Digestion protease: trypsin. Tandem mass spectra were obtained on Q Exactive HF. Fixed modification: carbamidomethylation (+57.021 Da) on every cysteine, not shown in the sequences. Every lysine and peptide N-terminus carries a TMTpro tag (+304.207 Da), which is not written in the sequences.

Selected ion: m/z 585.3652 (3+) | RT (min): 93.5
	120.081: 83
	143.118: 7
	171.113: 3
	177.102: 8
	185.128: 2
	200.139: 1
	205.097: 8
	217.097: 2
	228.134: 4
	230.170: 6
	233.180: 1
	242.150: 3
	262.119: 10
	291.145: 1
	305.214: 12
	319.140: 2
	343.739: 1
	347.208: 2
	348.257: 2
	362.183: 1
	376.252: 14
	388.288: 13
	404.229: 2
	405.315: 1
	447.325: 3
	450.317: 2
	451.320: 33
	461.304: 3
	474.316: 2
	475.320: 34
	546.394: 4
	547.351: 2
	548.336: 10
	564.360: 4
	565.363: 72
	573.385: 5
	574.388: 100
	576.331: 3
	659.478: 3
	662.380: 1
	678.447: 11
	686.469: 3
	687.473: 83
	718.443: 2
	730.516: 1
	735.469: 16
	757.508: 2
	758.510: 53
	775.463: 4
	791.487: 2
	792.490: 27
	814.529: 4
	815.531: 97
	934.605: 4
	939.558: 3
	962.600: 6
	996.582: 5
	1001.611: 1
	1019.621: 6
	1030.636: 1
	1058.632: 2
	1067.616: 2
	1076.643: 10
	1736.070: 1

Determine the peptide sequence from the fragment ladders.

The 3+ precursor at m/z 585.3652 corresponds to a neutral mass of 1753.074 Da.

y series, reading in from the C-terminus, initial value water plus a proton (19.018):
y1 451.320: +432.302 = K(+304.21)
y2 565.363: +114.043 = N
y3 678.447: +113.084 = L/I
y4 735.469: +57.022 = G
y5 792.490: +57.021 = G
y6 939.558: +147.068 = F
y7 996.582: +57.024 = G
y8 1067.616: +71.034 = A
From the last y ion to the whole peptide (MH+): 686.47 = an open gap

b-ion ladder, read starting at the N-terminus, from a single proton (1.007):
b1 376.252: +375.245 = A with the terminal +304.21
b2 475.320: +99.068 = V
b3 574.388: +99.068 = V
b4 687.473: +113.085 = L/I
b5 758.510: +71.037 = A
b6 815.531: +57.021 = G
b7 962.600: +147.069 = F
b8 1019.621: +57.021 = G
b9 1076.643: +57.022 = G
From the last b ion to the whole peptide (MH+ - H2O): 659.43 = an open gap

The matched peptide is AVVLAGFGGLNK, calculated mass 1753.075 Da. These steps cannot tell L from I.

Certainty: 99%
Fragment annotation: 120.081 -> imm F; 143.118 -> internal GL-CO; 171.113 -> internal GL; 177.102 -> internal GF-CO; 185.128 -> internal LA; 200.139 -> internal LN-CO; 205.097 -> internal GF; 228.134 -> internal LN; 242.150 -> internal LAG; 262.119 -> internal GFG; 305.214 -> whole tag; 319.140 -> internal GFGG; 348.257 -> a1; 376.252 -> b1; 447.325 -> a2; 451.320 -> y1; 475.320 -> b2; 546.394 -> a3; 547.351 -> y2-H2O; 548.336 -> y2-NH3; 565.363 -> y2; 574.388 -> b3; 659.478 -> a4; 678.447 -> y3; 687.473 -> b4; 718.443 -> y4-NH3; 730.516 -> a5; 735.469 -> y4; 758.510 -> b5; 775.463 -> y5-NH3; 792.490 -> y5; 815.531 -> b6; 934.605 -> a7; 939.558 -> y6; 962.600 -> b7; 996.582 -> y7; 1001.611 -> b8-H2O; 1019.621 -> b8; 1058.632 -> b9-H2O; 1067.616 -> y8; 1076.643 -> b9